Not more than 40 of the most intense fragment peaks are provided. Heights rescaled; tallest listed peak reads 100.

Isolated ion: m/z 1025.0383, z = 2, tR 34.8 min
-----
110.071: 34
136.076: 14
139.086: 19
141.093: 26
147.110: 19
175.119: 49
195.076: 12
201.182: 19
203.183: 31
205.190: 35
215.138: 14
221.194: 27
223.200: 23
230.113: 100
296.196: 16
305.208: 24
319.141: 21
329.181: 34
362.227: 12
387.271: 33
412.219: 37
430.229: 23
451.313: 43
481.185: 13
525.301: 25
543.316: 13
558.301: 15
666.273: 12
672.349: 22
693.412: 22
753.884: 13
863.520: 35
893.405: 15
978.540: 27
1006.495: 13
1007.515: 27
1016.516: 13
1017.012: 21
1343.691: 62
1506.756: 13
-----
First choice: TQVTLYPMHDGLNQK[iTRAQ8plex] (99%)
PTMs: an iTRAQ 8-plex tag on K15
Precursor error: -2.3 ppm
Intensity explained: 60%
Bonds covered: 10 of 14
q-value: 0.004
Protein: Peptidase M60 domain-containing protein (C7M84_018878, A0A423SGB9)
Species: Penaeus vannamei
Order not fixed by the main ion series: T1-Q2, P7-M8, G11-L12, N13-Q14
Marked peaks:
- 451.313: y1 +K[iTRAQ8plex]
- 693.412: y3 +NQ
- 863.520: y5 +GL
- 978.540: y6 +D
- 558.301: y7 2+ +H
- 1343.691: y9 +PM
- 672.349: y9 2+
- 1506.756: y10 +Y
- 753.884: y10 2+
- 230.113: b2 +TQ
- 329.181: b3 +V
- 430.229: b4 +T
- 543.316: b5 +L
- 412.219: b4-H2O
- 525.301: b5-H2O
- 1016.516: precursor-NH3 2+
- 215.138: int. TL
- 481.185: int. PMHD
- 110.071: imm(H)
- 136.076: imm(Y)
- 305.208: cleaved tag
- 1017.012: precursor-NH3 2+ isotope

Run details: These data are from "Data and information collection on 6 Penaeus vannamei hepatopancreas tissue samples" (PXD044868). Species sampled: Penaeus vannamei. The sample: material: hepatopancreas; treatment: white spot syndrome virus infection; time: 12 h post infection. Digestion: trypsin. MS used: Q Exactive HF.